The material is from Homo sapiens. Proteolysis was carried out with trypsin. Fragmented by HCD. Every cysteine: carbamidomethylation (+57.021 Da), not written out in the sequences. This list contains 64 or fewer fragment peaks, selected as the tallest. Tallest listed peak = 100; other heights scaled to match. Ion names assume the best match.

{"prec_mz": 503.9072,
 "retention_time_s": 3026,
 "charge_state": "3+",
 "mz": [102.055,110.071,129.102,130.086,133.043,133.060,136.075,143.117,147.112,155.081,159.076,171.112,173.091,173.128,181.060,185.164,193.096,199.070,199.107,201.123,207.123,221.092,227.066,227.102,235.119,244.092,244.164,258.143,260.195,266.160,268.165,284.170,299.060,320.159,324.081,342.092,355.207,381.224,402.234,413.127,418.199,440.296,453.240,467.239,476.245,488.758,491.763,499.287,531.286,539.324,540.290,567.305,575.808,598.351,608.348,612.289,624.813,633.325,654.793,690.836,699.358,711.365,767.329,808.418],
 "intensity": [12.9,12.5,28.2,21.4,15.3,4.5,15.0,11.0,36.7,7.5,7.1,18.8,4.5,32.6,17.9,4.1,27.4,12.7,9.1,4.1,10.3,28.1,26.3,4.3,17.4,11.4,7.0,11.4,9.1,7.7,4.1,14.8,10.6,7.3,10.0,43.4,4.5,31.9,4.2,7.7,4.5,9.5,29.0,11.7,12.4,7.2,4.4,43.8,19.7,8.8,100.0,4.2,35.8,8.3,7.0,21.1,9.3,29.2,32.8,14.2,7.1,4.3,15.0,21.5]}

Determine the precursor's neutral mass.
The expression (m/z − 1.00728) × 3 evaluates to 1508.700 Da.

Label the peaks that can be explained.
147.112 = y1, 284.170 = y2, 381.224 = y3, 612.289 = y5, 491.763 = y8²⁺, 540.290 = y9²⁺, 575.808 = y10²⁺, 633.325 = y11²⁺, 690.836 = y12²⁺, 129.102 = y1-H2O, 130.086 = y1-NH3, 266.160 = y2-H2O, 808.418 = y7-H2O, 531.286 = y9-H2O²⁺, 624.813 = y11-NH3²⁺, 227.066 = b2-H2O, 342.092 = b3-H2O, 413.127 = b4-H2O, 767.329 = b7-H2O, 102.055 = a1, 207.123 = int(PH-CO), 235.119 = int(PH), 355.207 = int(PRT), 539.324 = int(PRTIA), 699.358 = int(PRTIAC), 110.071 = imm. H, 133.043 = imm. C(cam)

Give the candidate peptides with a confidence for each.
EDDAPRTIACPHK
Match probability: 99%